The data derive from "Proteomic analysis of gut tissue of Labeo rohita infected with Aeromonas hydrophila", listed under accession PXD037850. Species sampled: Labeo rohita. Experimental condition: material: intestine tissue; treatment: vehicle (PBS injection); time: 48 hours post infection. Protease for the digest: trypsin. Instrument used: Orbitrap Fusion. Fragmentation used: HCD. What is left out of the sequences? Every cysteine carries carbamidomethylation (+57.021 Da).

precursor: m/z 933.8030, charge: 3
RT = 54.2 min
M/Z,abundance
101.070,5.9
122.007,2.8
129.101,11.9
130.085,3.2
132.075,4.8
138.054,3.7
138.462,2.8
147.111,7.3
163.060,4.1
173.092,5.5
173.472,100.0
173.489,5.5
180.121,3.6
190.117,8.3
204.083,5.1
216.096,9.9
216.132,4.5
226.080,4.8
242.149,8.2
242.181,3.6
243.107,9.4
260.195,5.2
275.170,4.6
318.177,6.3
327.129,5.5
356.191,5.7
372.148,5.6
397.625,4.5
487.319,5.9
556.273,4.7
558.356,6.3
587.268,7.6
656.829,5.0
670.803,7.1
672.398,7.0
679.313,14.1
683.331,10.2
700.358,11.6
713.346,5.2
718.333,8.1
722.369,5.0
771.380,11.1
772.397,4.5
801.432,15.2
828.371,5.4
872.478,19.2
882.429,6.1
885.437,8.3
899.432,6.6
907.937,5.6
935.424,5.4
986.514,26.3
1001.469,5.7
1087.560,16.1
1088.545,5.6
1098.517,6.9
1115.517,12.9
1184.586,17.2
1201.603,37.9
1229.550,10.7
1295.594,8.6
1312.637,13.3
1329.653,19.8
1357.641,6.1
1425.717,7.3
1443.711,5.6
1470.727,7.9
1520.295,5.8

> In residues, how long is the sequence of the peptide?
It contains 25 residues.

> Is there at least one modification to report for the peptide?
No reportable modification.

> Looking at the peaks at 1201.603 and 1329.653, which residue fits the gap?
Subtraction gives 128.050, which matches the residue mass of glutamine (Q) (128.059).

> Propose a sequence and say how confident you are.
{"SKDQQLANTENQLQNTNAENANLIK": "99%"}

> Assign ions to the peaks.
101.070: Q immonium | 129.101: y1-H2O | 130.085: y1-NH3 | 147.111: y1 | 216.096: int(NT) | 216.132: b2 | 242.149: int(QL) | 242.181: y2-H2O | 243.107: int(NQ) | 260.195: y2 | 356.191: int(NQL) | 372.148: int(DQQ) | 487.319: y4 | 558.356: y5 | 587.268: b5 | 656.829: y12-NH3^2+ | 670.803: b12-NH3^2+ | 672.398: y6 | 679.313: b12^2+ | 683.331: b6-NH3 | 700.358: b6 | 771.380: b7 | 801.432: y7 | 872.478: y8 | 885.437: b8 | 986.514: y9 | 1087.560: y10 | 1115.517: b10 | 1184.586: y11-NH3 | 1201.603: y11 | 1229.550: b11 | 1312.637: y12-NH3 | 1329.653: y12 | 1357.641: b12 | 1425.717: y13-NH3

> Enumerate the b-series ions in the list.
b2, b5, b6, b7, b8, b10, b11 and b12.

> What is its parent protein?
Myosin-2 heavy chain-like protein (ROHU_017371, A0A498NGV9), residues 684 to 708 (other genes whose proteins hold it: 1).

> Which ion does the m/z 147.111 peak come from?
You are looking at y1 at m/z 147.111, which corresponds to the last residue (K), charge 1+.

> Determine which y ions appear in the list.
y1, y2, y4, y5, y6, y7, y8, y9, y10, y11 and y12.